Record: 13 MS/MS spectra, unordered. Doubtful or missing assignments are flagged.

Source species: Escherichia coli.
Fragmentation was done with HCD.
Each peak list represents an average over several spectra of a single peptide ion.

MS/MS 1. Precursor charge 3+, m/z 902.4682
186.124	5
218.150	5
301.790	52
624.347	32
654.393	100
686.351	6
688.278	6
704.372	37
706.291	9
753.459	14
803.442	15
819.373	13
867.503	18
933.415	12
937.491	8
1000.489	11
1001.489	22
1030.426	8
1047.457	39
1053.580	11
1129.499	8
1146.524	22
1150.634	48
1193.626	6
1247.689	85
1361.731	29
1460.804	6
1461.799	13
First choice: TPMMSSALNNVVVNPPWNVPPTLAR
Estimated confidence: 99%
Close rivals: n/a
Modifications: none; Intensity explained: 72%; Residues the ladder does not order: T1-A7, P20-R25
Marked peaks: y6 at 654.393; y7 at 753.459; y8 at 867.503; y9 at 1053.580; y10 at 1150.634; y11 at 1247.689; y11^2+ at 624.347; y12 at 1361.731; y13 at 1460.804; b7 at 706.291; b8 at 819.373; b9 at 933.415; b10 at 1047.457; b11 at 1146.524; b7-18 at 688.278; b10-17 at 1030.426; b11-17 at 1129.499

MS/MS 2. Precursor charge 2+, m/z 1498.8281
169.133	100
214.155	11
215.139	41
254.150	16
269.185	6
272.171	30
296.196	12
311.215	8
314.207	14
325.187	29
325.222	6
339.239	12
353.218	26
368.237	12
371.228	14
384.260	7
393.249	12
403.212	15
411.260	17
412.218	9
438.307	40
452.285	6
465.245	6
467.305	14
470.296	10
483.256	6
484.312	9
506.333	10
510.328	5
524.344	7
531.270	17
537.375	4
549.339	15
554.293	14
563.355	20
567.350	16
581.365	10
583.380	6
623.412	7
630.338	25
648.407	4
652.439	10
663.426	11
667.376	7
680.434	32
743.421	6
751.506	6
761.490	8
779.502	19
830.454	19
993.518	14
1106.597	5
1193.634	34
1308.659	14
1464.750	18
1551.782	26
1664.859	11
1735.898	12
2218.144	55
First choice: TLVPVLGVPVQSAALSGVDSLYSIVQMPR
Estimated confidence: 99%
Close rivals: n/a
Modifications: none; Intensity explained: 63%; Residues the ladder does not order: T1-L2, P9-A13, G17-V18, P28-R29
Marked peaks: y2 at 272.171; y3 at 403.212; y4 at 531.270; y5 at 630.338; y6 at 743.421; y7 at 830.454; y8 at 993.518; y9 at 1106.597; y10 at 1193.634; y11 at 1308.659; y13 at 1464.750; y14 at 1551.782; y15 at 1664.859; y16 at 1735.898; y21 at 2218.144; b2 at 215.139; b3 at 314.207; b4 at 411.260; b5 at 510.328; b6 at 623.412; b7 at 680.434; b8 at 779.502; b3-18 at 296.196; b4-18 at 393.249; b8-18 at 761.490; a7 at 652.439; a8 at 751.506; GVP internal at 254.150; PVQ internal at 325.187; GVPV internal at 353.218; PVQS internal at 412.218; PVQSA internal at 483.256; PVQSAA internal at 554.293; PVLGVP internal at 563.355

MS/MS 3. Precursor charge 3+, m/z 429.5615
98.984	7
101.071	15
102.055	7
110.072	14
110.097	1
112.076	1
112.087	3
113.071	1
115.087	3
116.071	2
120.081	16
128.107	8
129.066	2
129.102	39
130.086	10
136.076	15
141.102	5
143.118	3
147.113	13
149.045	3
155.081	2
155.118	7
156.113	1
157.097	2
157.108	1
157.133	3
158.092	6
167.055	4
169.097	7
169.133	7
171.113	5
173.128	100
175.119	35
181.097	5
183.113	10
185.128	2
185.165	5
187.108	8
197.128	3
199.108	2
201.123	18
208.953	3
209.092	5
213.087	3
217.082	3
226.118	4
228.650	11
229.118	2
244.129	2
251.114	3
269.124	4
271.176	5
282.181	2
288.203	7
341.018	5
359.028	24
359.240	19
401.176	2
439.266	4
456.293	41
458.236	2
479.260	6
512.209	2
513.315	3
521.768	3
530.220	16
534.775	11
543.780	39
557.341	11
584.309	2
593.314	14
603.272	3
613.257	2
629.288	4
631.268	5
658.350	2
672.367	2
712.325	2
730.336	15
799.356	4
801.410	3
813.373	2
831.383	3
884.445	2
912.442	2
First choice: TVEREDTPAIR
Estimated confidence: 99%
Close rivals: n/a
Modifications: none; Intensity explained: 60%; Residues the ladder does not order: none
Marked peaks: y1 at 175.119; y2 at 288.203; y3 at 359.240; y4 at 456.293; y4^2+ at 228.650; y5 at 557.341; y6 at 672.367; y7 at 801.410; y8^2+ at 479.260; y9^2+ at 543.780; y10^2+ at 593.314; b2 at 201.123; b6 at 730.336; b7 at 831.383; y1-18 at 157.108; y1-17 at 158.092; y2-17 at 271.176; y4-17 at 439.266; y9-18^2+ at 534.775; y10-18^2+ at 584.309; b2-18 at 183.113; b6-18 at 712.325; b7-18 at 813.373; a2 at 173.128; PA-28 internal at 141.102; AI-28 internal at 157.133; PA internal at 169.097; TP-28 internal at 171.113; TP-18 internal at 181.097; AI internal at 185.128; TP internal at 199.108; DT internal at 217.082; VE internal at 229.118; PAI internal at 282.181; RED internal at 401.176; ERED internal at 530.220; immonium E at 102.055; immonium R-17 at 112.087

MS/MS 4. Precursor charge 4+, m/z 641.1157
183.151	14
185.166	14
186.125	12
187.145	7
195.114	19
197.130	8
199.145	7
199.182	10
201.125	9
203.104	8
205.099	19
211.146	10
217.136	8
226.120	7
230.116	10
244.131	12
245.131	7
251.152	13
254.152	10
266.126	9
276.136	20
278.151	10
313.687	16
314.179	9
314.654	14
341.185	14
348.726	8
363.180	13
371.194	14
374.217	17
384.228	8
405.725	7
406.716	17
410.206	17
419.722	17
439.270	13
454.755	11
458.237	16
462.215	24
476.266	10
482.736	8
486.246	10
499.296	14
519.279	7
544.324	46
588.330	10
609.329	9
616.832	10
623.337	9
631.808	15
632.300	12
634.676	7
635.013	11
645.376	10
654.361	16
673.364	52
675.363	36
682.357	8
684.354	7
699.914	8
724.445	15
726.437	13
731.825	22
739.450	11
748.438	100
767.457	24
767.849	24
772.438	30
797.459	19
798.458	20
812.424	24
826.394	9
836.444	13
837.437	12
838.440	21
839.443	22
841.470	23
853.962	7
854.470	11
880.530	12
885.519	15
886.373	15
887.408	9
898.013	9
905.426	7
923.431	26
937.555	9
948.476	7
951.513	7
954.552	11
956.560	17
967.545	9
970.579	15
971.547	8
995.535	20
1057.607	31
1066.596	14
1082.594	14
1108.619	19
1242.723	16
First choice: TKNNPVLIGEPGVGKTAIVEGLAQR
Estimated confidence: 99%
Close rivals: n/a
Modifications: none; Intensity explained: 34%; Residues the ladder does not order: T1-N4, G12-V13, G14-K15, G21-L22, A23-R25
Marked peaks: y3 at 374.217; y5 at 544.324; y6 at 673.364; y7 at 772.438; y8 at 885.519; y9 at 956.560; y10 at 1057.607; y12 at 1242.723; y14^2+ at 699.914; y15^2+ at 748.438; y15^3+ at 499.296; y17^2+ at 841.470; y18^2+ at 898.013; y19^2+ at 954.552; b4 at 458.237; b5^2+ at 278.151; b6 at 654.361; b7^2+ at 384.228; b8 at 880.530; b9 at 937.555; b10 at 1066.596; PGV internal at 254.152; EGLA internal at 371.194; PGVGK internal at 439.270

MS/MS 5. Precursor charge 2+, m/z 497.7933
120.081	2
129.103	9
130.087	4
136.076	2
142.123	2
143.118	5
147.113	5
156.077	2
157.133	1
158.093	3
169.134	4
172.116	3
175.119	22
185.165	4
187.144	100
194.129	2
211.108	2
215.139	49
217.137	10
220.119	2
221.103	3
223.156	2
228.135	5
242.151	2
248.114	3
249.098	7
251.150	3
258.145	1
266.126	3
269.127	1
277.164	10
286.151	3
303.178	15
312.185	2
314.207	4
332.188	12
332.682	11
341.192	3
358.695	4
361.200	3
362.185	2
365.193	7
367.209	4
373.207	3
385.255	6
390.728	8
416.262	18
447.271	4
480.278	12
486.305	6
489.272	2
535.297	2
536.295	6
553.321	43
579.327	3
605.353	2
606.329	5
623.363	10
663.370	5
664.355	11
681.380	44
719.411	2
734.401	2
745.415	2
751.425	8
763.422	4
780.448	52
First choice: TLVQHIQR
Estimated confidence: 99%
Close rivals: n/a
Modifications: none; Intensity explained: 72%; Residues the ladder does not order: none
Marked peaks: y1 at 175.119; y2 at 303.178; y3 at 416.262; y4 at 553.321; y4^2+ at 277.164; y5 at 681.380; y5^2+ at 341.192; y6 at 780.448; y6^2+ at 390.728; y7^2+ at 447.271; b2 at 215.139; b3 at 314.207; b5 at 579.327; y1-17 at 158.093; y2-17 at 286.151; y4-17 at 536.295; y5-17 at 664.355; y5-17^2+ at 332.682; y6-17 at 763.422; a2 at 187.144; HI-28 internal at 223.156; VQ internal at 228.135; IQ internal at 242.151; HI internal at 251.150; QH internal at 266.126; VQH internal at 365.193

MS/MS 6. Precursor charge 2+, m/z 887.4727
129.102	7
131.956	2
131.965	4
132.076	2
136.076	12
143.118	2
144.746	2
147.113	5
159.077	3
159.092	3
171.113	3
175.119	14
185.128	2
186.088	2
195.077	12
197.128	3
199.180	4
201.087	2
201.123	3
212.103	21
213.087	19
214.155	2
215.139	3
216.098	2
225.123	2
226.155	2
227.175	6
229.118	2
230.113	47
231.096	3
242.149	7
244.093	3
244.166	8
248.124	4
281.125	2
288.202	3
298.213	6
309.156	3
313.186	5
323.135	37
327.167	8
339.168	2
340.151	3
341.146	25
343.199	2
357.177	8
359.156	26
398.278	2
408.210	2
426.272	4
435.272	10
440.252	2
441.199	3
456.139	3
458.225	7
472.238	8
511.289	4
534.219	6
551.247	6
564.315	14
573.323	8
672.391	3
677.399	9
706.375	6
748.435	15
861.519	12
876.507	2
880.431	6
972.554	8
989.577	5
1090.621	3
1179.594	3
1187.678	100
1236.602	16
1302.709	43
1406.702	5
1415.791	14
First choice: [Acetyl]-STQLDPTQLAIEFLR
Estimated confidence: 99%
Close rivals: n/a
Modifications: acetylation on the N-terminus; Intensity explained: 68%; Residues the ladder does not order: S1-T2
Marked peaks: y1 at 175.119; y2 at 288.202; y3 at 435.272; y4 at 564.315; y5 at 677.399; y6 at 748.435; y7 at 861.519; y8 at 989.577; y9 at 1090.621; y10 at 1187.678; y11 at 1302.709; y12 at 1415.791; b2 at 231.096; b3 at 359.156; b4 at 472.238; y8-17 at 972.554; b2-18 at 213.087; b3-18 at 341.146; LA internal at 185.128; LD-28 internal at 201.123; TQ-18 internal at 212.103; QL-28 internal at 214.155; LD internal at 229.118; TQ internal at 230.113; QL internal at 242.149; LAI internal at 298.213; PTQ-18 internal at 309.156; QLA internal at 313.186; PTQ internal at 327.167; TQL internal at 343.199; QLD internal at 357.177; QLAI internal at 426.272; PTQL internal at 440.252; TQLD internal at 458.225; PTQLA internal at 511.289

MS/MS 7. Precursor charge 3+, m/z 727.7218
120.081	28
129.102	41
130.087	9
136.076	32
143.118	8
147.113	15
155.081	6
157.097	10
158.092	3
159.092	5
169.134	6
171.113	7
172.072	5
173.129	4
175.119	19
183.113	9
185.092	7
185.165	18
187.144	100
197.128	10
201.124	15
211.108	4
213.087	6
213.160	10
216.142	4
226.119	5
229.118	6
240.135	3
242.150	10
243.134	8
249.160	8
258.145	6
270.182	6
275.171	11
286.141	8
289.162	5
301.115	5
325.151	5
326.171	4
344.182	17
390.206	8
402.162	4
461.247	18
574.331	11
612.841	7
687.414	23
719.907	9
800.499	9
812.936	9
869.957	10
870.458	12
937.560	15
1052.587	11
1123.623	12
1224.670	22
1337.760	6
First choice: TLEVNGETITADHILIATGGR
Estimated confidence: 99%
Close rivals: n/a
Modifications: none; Intensity explained: 58%; Residues the ladder does not order: T1-E3, G6-E7
Marked peaks: y1 at 175.119; y3 at 289.162; y4 at 390.206; y5 at 461.247; y6 at 574.331; y7 at 687.414; y8 at 800.499; y9 at 937.560; y10 at 1052.587; y11 at 1123.623; y12 at 1224.670; y12^2+ at 612.841; y13 at 1337.760; y14^2+ at 719.907; y16^2+ at 812.936; y17^2+ at 869.957; b3 at 344.182; y1-17 at 158.092; b2-18 at 197.128; b3-18 at 326.171; a2 at 187.144; NG internal at 172.072; EV-28 internal at 201.124; EV-18 internal at 211.108; EV internal at 229.118; LE internal at 243.134; NGE internal at 301.115; NGET internal at 402.162; y17^2+ isotope at 870.458

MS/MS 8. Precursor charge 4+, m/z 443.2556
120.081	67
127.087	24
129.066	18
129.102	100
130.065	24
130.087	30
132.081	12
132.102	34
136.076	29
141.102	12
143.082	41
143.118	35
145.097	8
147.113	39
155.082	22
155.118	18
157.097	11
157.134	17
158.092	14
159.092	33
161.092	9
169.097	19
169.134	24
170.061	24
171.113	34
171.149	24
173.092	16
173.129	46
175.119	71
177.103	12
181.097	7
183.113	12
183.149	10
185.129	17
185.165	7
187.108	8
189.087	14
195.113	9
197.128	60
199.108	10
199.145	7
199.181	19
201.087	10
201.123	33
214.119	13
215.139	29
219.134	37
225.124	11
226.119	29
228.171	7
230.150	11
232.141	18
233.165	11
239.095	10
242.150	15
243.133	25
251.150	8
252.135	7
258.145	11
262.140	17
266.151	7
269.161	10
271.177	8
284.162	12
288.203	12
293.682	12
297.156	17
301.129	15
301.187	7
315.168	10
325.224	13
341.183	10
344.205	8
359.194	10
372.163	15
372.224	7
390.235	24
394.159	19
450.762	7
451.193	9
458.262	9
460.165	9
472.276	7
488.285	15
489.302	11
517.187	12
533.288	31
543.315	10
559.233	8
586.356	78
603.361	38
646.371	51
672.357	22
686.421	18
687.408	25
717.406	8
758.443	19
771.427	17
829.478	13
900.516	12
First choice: TKELAEVVAAATPVKDK
Estimated confidence: 99%
Close rivals: n/a
Modifications: none; Intensity explained: 27%; Residues the ladder does not order: T1-K2
Marked peaks: y1 at 147.113; y2 at 262.140; y3 at 390.235; y4 at 489.302; y5 at 586.356; y5^2+ at 293.682; y6 at 687.408; y6^2+ at 344.205; y7 at 758.443; y8 at 829.478; y9 at 900.516; y9^2+ at 450.762; b2 at 230.150; b3 at 359.194; b4 at 472.276; b5 at 543.315; b6 at 672.357; b7 at 771.427; y1-18 at 129.102; y1-17 at 130.087; y3-18 at 372.224; y3-17^2+ at 187.108; b3-18 at 341.183; AAA internal at 214.119; VAA internal at 242.150; AAAT internal at 315.168; PVK internal at 325.224

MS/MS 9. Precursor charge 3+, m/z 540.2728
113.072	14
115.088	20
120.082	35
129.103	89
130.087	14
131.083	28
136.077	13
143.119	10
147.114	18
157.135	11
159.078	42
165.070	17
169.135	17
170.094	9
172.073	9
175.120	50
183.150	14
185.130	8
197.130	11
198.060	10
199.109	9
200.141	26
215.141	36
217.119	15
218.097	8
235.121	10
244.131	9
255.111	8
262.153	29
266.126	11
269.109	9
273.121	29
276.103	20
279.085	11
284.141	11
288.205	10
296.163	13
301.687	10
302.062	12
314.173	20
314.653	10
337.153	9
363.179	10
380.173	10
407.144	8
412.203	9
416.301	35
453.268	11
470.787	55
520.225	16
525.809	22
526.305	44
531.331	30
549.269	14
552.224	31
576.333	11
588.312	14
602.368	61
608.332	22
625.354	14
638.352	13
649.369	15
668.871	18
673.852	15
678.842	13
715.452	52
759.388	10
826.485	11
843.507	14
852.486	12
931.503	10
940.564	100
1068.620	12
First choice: TGNMM[Oxidation]QPQLADKIR
Estimated confidence: 95%
Close rivals: n/a
Modifications: oxidation on M5; Intensity explained: 52%; Residues the ladder does not order: none
Marked peaks: y1 at 175.120; y2 at 288.205; y3 at 416.301; y4 at 531.331; y5 at 602.368; y5^2+ at 301.687; y6 at 715.452; y7 at 843.507; y8 at 940.564; y8^2+ at 470.787; y9 at 1068.620; y10^2+ at 608.332; y11^2+ at 673.852; y13^2+ at 759.388; b2 at 159.078; b3 at 273.121; y3-17^2+ at 200.141; y7-17 at 826.485; y9-18^2+ at 525.809; y9-17^2+ at 526.305; y10-64^2+ at 576.333; b3-18 at 255.111; a2 at 131.083; LA-28 internal at 157.135; GN internal at 172.073; LA internal at 185.130; DK internal at 244.131; M[Oxidation]Q internal at 276.103; MM[Oxidation] internal at 279.085; MM[Oxidation]Q internal at 407.144

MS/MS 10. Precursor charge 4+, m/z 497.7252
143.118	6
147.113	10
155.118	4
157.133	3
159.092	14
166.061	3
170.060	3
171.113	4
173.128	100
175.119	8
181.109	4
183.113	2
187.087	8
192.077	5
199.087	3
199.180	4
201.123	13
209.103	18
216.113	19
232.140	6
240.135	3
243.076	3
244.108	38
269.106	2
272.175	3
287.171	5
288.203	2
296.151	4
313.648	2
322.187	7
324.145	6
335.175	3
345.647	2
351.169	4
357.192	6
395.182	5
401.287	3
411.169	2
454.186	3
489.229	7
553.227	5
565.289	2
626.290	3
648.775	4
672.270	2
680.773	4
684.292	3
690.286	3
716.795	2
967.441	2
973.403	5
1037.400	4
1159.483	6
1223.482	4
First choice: TVGWIAHWSEMHSDGM[Oxidation]K
Estimated confidence: 99%
Close rivals: n/a
Modifications: oxidation on M16; Intensity explained: 80%; Residues the ladder does not order: T1-V2, G3-A6, S9-E10, S13-D14, G15-M16
Marked peaks: y1 at 147.113; y3 at 351.169; y5 at 553.227; y6 at 690.286; y6^2+ at 345.647; y7^2+ at 411.169; y9 at 1037.400; y10 at 1223.482; y11^2+ at 680.773; y11^3+ at 454.186; b2 at 201.123; y3-64 at 287.171; y5-64 at 489.229; y6-64 at 626.290; y6-18 at 672.270; y6-64^2+ at 313.648; y9-64 at 973.403; y10-64 at 1159.483; y11-64^2+ at 648.775; b2-18 at 183.113; b3-18 at 240.135; a2 at 173.128; AH-28 internal at 181.109; AH internal at 209.103; GW-28 internal at 216.113; GW internal at 244.108; MH internal at 269.106; HW-28 internal at 296.151; IAH internal at 322.187; HW internal at 324.145; GWI internal at 357.192; AHW internal at 395.182; immonium W at 159.092

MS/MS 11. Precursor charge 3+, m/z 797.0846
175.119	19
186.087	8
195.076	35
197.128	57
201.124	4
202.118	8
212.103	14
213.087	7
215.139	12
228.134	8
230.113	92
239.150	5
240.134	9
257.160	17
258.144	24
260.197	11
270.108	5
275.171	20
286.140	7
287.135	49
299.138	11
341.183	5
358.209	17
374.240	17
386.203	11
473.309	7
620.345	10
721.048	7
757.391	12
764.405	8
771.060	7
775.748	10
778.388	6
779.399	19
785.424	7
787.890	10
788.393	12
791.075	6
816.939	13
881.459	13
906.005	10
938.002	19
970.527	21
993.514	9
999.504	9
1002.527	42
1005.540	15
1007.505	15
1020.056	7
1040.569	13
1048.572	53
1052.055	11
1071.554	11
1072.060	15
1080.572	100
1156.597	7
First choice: TQGVELEIRKDDGNTIM[Oxidation]VVQK
Estimated confidence: 99%
Close rivals: n/a
Modifications: oxidation on M17; Intensity explained: 78%; Residues the ladder does not order: T1-Q2, I8-D12, G13-N14, T15-I16, Q20-K21
Marked peaks: y2 at 275.171; y3 at 374.240; y4 at 473.309; y5 at 620.345; y9 at 1005.540; y14^2+ at 816.939; y15^2+ at 881.459; y16^2+ at 938.002; y17^2+ at 1002.527; y18^2+ at 1052.055; y19^2+ at 1080.572; b2 at 230.113; b3 at 287.135; b4 at 386.203; b14^2+ at 778.388; y2-18 at 257.160; y2-17 at 258.144; y16-64^2+ at 906.005; y17-64^2+ at 970.527; y17-18^2+ at 993.514; y18-64^2+ at 1020.056; y19-64^2+ at 1048.572; y19-18^2+ at 1071.554; y19-17^2+ at 1072.060; b2-18 at 212.103; b2-17 at 213.087; b3-17 at 270.108; b18-18^2+ at 999.504; a2 at 202.118; a4 at 358.209; precursor-64^3+ at 775.748; precursor-18^3+ at 791.075; QG internal at 186.087; TI-18 internal at 197.128; TI internal at 215.139; VQ internal at 228.134; GVE internal at 286.140

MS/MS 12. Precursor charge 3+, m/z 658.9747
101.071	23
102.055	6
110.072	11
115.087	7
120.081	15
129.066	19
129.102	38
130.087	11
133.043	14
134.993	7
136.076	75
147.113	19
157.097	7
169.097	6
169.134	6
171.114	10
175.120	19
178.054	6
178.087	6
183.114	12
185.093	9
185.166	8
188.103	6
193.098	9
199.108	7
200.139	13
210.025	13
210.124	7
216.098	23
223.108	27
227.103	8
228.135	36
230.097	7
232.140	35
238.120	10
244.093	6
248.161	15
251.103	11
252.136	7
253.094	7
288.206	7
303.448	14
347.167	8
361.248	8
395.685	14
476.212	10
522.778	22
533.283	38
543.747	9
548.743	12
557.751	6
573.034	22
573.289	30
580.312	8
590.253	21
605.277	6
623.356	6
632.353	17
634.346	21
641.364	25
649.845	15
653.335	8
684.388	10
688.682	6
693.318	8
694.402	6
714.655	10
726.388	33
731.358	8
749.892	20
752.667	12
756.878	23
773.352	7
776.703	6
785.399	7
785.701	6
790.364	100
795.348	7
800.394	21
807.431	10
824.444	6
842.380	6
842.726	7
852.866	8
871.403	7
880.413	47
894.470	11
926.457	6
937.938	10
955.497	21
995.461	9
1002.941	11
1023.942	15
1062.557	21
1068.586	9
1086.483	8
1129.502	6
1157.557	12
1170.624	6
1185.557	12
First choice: TNC[Carbamidomethyl]SPRPIC[Carbamidomethyl]VPC[Carbamidomethyl]PGGRF
Estimated confidence: 99%
Close rivals: n/a
Modifications: carbamidomethylation on C3, carbamidomethylation on C9 and carbamidomethylation on C12; Intensity explained: 27%; Residues the ladder does not order: T1-N2, P5-I8, P13-F17
Marked peaks: y5 at 533.283; y6 at 693.318; y6^2+ at 347.167; y7 at 790.364; y7^2+ at 395.685; y13^2+ at 756.878; y14^2+ at 800.394; y15^2+ at 880.413; b2 at 216.098; b8 at 926.457; b9 at 1086.483; b9^2+ at 543.747; b10 at 1185.557; y7-17 at 773.352; y15-18^2+ at 871.403; b7-18 at 795.348; a2 at 188.103; a10 at 1157.557; immonium F at 120.081; immonium C(cam) at 133.043

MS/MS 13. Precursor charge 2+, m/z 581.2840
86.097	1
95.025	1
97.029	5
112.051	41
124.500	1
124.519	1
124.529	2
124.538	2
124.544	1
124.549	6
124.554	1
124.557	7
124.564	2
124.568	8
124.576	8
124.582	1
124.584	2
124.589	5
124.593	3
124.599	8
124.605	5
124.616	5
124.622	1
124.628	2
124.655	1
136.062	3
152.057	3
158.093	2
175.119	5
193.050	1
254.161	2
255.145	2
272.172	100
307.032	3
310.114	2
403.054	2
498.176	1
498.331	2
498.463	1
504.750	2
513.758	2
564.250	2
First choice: STGQLANGGNSR
Estimated confidence: 60%
Close rivals: n/a
Marked peaks: y1 at 175.119; y1-17 at 158.093; immonium L/I at 86.097